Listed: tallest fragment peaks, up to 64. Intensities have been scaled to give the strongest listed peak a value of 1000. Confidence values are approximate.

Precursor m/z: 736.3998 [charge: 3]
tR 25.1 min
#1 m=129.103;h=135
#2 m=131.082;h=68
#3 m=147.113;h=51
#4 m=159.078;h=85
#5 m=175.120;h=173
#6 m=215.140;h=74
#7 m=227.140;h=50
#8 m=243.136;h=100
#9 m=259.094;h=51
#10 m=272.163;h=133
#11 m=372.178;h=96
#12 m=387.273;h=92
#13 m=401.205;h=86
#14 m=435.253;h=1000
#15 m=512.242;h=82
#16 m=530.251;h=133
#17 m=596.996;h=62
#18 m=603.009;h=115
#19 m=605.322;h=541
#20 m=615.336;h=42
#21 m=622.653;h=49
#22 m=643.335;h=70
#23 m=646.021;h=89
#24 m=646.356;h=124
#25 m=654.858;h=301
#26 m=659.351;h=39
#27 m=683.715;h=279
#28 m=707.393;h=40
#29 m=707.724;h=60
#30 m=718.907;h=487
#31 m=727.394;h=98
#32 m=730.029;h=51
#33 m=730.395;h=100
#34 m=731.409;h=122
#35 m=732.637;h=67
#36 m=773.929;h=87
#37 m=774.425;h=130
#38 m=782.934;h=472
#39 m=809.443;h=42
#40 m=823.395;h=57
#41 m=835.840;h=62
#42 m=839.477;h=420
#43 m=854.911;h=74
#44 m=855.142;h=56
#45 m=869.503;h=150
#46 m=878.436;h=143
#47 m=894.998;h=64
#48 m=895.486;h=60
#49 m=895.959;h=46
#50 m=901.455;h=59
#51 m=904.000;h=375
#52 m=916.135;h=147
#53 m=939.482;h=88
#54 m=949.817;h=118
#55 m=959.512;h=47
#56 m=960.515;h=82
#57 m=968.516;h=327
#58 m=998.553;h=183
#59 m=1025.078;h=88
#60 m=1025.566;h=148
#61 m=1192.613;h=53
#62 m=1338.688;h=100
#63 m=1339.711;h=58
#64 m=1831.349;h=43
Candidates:
  SALEELQKVPQDPNRDVLR | 0.99
PTMs: none; Elemental formula: C94H159N29O32; Calculated monoisotopic mass: 2206.1706 Da; Precursor mass error: +3.2 ppm; Intensity explained: 76%; Bonds covered: 12 of 18; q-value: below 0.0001; From protein: Predicted nucleotide-binding protein, sugar kinase/HSP70/actin superfamily (SAMN02745219_03171, A0A1M6LKE8); Location: 192-210; Order not fixed by the main ion series: P10-D12, P13-D16, V17-L18
Fragment annotation:
#1 m=129.103;h=135 [unassigned]
#2 m=131.082;h=68 [a(2)]
#3 m=147.113;h=51 [unassigned]
#4 m=159.078;h=85 [b(2)]
#5 m=175.120;h=173 [y(1)]
#6 m=215.140;h=74 [unassigned]
#7 m=227.140;h=50 [unassigned]
#8 m=243.136;h=100 [y(4)-NH3++]
#9 m=259.094;h=51 [int EE]
#10 m=272.163;h=133 [b(3)]
#11 m=372.178;h=96 [int LEE]
#12 m=387.273;h=92 [y(3)]
#13 m=401.205;h=86 [b(4)]
#14 m=435.253;h=1000 [y(7)++]
#15 m=512.242;h=82 [b(5)-H2O]
#16 m=530.251;h=133 [b(5)]
#17 m=596.996;h=62 [unassigned]
#18 m=603.009;h=115 [unassigned]
#19 m=605.322;h=541 [y(10)++]
#20 m=615.336;h=42 [a(6)]
#21 m=622.653;h=49 [unassigned]
#22 m=643.335;h=70 [b(6)]
#23 m=646.021;h=89 [y(16)+++]
#24 m=646.356;h=124 [y(16)+++ isotope]
#25 m=654.858;h=301 [y(11)++]
#26 m=659.351;h=39 [unassigned]
#27 m=683.715;h=279 [y(17)+++]
#28 m=707.393;h=40 [y(18)+++]
#29 m=707.724;h=60 [y(18)+++ isotope]
#30 m=718.907;h=487 [y(12)++]
#31 m=727.394;h=98 [unassigned]
#32 m=730.029;h=51 [unassigned]
#33 m=730.395;h=100 [precursor-H2O+++]
#34 m=731.409;h=122 [unassigned]
#35 m=732.637;h=67 [unassigned]
#36 m=773.929;h=87 [y(13)-H2O++]
#37 m=774.425;h=130 [y(13)-NH3++]
#38 m=782.934;h=472 [y(13)++]
#39 m=809.443;h=42 [unassigned]
#40 m=823.395;h=57 [unassigned]
#41 m=835.840;h=62 [unassigned]
#42 m=839.477;h=420 [y(14)++]
#43 m=854.911;h=74 [unassigned]
#44 m=855.142;h=56 [unassigned]
#45 m=869.503;h=150 [y(7)]
#46 m=878.436;h=143 [unassigned]
#47 m=894.998;h=64 [y(15)-H2O++]
#48 m=895.486;h=60 [y(15)-NH3++]
#49 m=895.959;h=46 [unassigned]
#50 m=901.455;h=59 [unassigned]
#51 m=904.000;h=375 [y(15)++]
#52 m=916.135;h=147 [unassigned]
#53 m=939.482;h=88 [unassigned]
#54 m=949.817;h=118 [unassigned]
#55 m=959.512;h=47 [y(16)-H2O++]
#56 m=960.515;h=82 [unassigned]
#57 m=968.516;h=327 [y(16)++]
#58 m=998.553;h=183 [b(9)]
#59 m=1025.078;h=88 [y(17)++]
#60 m=1025.566;h=148 [unassigned]
#61 m=1192.613;h=53 [y(10)-NH3]
#62 m=1338.688;h=100 [b(12)]
#63 m=1339.711;h=58 [unassigned]
#64 m=1831.349;h=43 [unassigned]

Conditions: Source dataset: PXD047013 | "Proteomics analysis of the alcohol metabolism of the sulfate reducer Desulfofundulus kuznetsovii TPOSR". Sample from Desulfofundulus sp. TPOSR. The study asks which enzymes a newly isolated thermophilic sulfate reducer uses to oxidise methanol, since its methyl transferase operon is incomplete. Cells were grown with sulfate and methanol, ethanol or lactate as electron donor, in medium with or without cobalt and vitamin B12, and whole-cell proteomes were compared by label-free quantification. Sample conditions: strain: TPOSR (DSM 110707); genome: GCF_011393055.1; material: cells; treatment: lactate (20 mM) as electron donor; time: mid-exponential phase. The protease here was trypsin. The peptide ions were fragmented by HCD; the mass spectrometer was Orbitrap Exploris 480.